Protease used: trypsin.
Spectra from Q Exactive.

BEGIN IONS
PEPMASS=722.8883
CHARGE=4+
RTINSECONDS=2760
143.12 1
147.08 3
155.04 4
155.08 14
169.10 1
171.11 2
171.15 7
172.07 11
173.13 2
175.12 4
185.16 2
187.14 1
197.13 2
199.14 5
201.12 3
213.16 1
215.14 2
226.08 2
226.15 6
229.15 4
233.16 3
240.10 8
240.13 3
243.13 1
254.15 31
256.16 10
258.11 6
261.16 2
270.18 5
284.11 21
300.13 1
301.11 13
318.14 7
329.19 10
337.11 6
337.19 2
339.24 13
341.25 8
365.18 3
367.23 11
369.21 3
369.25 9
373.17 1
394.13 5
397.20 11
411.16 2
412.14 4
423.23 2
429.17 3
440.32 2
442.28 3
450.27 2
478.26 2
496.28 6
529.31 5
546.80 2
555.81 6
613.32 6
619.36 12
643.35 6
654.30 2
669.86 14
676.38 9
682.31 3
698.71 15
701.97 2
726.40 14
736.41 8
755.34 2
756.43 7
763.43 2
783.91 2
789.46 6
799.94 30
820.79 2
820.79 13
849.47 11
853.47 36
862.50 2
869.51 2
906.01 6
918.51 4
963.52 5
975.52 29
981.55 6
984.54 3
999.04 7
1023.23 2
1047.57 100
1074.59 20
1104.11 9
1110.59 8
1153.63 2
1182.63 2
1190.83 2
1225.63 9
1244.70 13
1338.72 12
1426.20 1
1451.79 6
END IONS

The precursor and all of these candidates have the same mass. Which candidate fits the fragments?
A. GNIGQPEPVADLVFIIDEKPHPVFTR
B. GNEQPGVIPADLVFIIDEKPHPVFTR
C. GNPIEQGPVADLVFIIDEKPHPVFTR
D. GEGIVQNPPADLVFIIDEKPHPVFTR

It is B, GNEQPGVIPADLVFIIDEKPHPVFTR.

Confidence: almost certain
Peak assignments: 155.04 (b2-NH3+), 155.08 (PG internal), 169.10 (PA internal), 172.07 (b2+), 175.12 (y1+), 185.16 (VI-CO internal), 197.13 (PV internal), 213.16 (VI internal), 226.15 (KP internal), 233.16 (FI-CO internal), 240.10 (EQ-H2O internal), 254.15 (PGV internal), 258.11 (EQ internal), 261.16 (FI internal), 270.18 (GVI internal), 301.11 (b3+), 367.23 (PGVI internal), 373.17 (DEK internal), 397.20 (IPAD internal), 411.16 (b4-H2O+), 412.14 (b4-NH3+), 423.23 (y3+), 429.17 (b4+), 546.80 (y9-H2O++), 555.81 (y9++), 613.32 (y10++), 619.36 (y5+), 643.35 (PADLVF internal), 669.86 (y11++), 682.31 (b7+), 698.71 (y18+++), 726.40 (y12++), 736.41 (y19+++), 799.94 (y13++), 820.79 (y22+++), 849.47 (y14++), 853.47 (y7+), 906.01 (y15++), 963.52 (y16++), 981.55 (y8+), 999.04 (y17++), 1047.57 (y18++), 1104.11 (y19++), 1110.59 (y9+), 1225.63 (y10+), 1338.72 (y11+), 1451.79 (y12+)
Likely co-fragmented peptide: VVGLVGELFSLPGR (2+, m/z 721.92): 199.14 (b2+), 256.16 (b3+), 329.19 (y3+), 369.25 (b4+), 442.28 (y4+), 529.31 (y5+), 676.38 (y6+), 789.46 (y7+), 918.51 (y8+), 975.52 (y9+), 1074.59 (y10+)